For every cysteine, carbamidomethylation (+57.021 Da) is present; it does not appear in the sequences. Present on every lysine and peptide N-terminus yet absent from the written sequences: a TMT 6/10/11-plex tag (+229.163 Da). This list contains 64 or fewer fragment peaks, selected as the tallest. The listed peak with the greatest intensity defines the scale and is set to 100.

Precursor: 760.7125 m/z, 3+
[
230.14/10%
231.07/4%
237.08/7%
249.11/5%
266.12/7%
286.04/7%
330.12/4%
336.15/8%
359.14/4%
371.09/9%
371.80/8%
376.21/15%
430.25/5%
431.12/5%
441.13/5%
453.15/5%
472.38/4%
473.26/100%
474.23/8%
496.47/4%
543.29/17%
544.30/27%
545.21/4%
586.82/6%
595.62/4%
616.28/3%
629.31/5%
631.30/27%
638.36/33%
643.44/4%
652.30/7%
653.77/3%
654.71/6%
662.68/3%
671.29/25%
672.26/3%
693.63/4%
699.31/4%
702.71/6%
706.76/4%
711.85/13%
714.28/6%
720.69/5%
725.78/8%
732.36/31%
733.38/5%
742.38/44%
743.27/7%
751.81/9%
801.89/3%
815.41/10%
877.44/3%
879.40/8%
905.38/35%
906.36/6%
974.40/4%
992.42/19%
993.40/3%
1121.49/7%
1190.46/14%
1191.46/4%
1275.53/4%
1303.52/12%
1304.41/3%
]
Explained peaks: y_2++ 237.08, b_4++ 336.15, y_1+ 376.21, b_2+ 430.25, y_2+ 473.26, y_2+ isotope 474.23, b_3+ 543.29, y_3+ 544.30, y_3+ isotope 545.21, y_4+ 631.30, b_10-H3PO4++ 652.30, b_4+ 671.29, b_4+ isotope 672.26, y_11-H3PO4++ 720.69, b_11-H3PO4++ 725.78, y_5+ 732.36, y_5+ isotope 733.38, b_5+ 742.38, b_5+ isotope 743.27, y_6+ 879.40, b_6+ 905.38, b_6+ isotope 906.36, y_7+ 992.42, y_7+ isotope 993.40, b_9-H3PO4+ or y_9-H2O+ 1190.46, b_10-H3PO4+ 1303.52, b_10-H3PO4+ isotope 1304.41
Candidates: {"EAIQAYS(ph)ESLM(ox)TSAPK": 0.55, "EAIQAYSES(ph)LM(ox)TSAPK": 0.40}
Positional isomers that this scan does not fully resolve.
Measured neutral mass: 2279.116 Da

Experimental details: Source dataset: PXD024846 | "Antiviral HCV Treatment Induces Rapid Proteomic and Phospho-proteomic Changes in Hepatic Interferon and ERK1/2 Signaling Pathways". The sample is from Homo sapiens. Recorded for this sample: material: liver biopsy; clinical group: chronic hepatitis C virus infection; treatment: before and after direct-acting antiviral therapy mixed in TMT plex. Data were collected on Orbitrap Fusion. Expect fragment mass errors of up to 0.5 m/z.